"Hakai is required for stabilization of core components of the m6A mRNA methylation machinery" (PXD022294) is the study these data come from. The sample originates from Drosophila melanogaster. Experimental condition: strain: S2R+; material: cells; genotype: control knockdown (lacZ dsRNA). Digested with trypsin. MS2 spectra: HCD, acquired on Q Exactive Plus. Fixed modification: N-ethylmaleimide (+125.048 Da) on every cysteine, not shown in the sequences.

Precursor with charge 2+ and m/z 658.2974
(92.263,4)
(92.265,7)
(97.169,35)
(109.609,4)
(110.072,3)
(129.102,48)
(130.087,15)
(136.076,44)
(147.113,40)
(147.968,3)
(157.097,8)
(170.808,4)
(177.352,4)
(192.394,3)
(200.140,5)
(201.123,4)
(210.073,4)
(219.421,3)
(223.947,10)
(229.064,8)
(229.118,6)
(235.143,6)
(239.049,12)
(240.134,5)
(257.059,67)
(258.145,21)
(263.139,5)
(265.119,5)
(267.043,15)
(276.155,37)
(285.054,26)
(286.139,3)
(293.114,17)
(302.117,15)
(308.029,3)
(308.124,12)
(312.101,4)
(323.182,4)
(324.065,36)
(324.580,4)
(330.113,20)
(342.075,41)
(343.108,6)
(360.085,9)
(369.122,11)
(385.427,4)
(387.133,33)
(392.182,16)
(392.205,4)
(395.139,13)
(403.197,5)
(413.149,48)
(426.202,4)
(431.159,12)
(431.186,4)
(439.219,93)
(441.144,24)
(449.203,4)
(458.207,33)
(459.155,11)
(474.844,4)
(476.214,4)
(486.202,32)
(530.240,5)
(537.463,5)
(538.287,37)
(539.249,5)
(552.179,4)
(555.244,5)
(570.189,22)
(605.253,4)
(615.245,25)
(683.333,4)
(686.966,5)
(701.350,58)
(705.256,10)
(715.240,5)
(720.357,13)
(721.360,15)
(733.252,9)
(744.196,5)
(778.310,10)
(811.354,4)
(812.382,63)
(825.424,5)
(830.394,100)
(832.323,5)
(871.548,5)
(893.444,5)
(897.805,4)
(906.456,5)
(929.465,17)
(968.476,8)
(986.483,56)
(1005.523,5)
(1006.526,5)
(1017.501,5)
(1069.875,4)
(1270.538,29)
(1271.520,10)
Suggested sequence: CTGVEYVYEK (0.99)
Modified residues: only the fixed ones; Chemical formula: C59H86N12O20S; Theoretical neutral mass: 1314.5802 Da; Cleavages seen: 8 of 9; Protein match: Hypoxia up-regulated protein 1 (Grp170, O46067); Observed mass: 1314.580 Da; Order not shown by the fragments: C1-T2
Peak identities:
y6: 830.39
y3: 439.22
y6-H2O: 812.38
y5: 701.35
y8: 986.48
y1-H2O: 129.10
Y immonium: 136.08
y1: 147.11
y4: 538.29
y2: 276.16
a4: 458.21
b3: 387.13
b4: 486.20
b5: 615.25
y2-H2O: 258.15
b2: 330.11
internal-EY: 293.11
y7: 929.47
internal-VEY: 392.18
a2: 302.12
y1-NH3: 130.09
b3-H2O: 369.12
b6: 778.31
internal-GV: 157.10
y8-H2O: 968.48
internal-VE: 229.12
internal-YV-CO: 235.14
internal-EY-CO: 265.12
internal-YV: 263.14
internal-EYVY: 555.24
internal-GVEY: 449.20
b2-H2O: 312.10
internal-YVY: 426.20
internal-VE-CO: 201.12
internal-GVE: 286.14
Probable second peptide in the scan: SGYVSVPVDDFK (2+, m/z 656.82): b3 308.12, y6 720.36, y8 906.46, y9 1005.52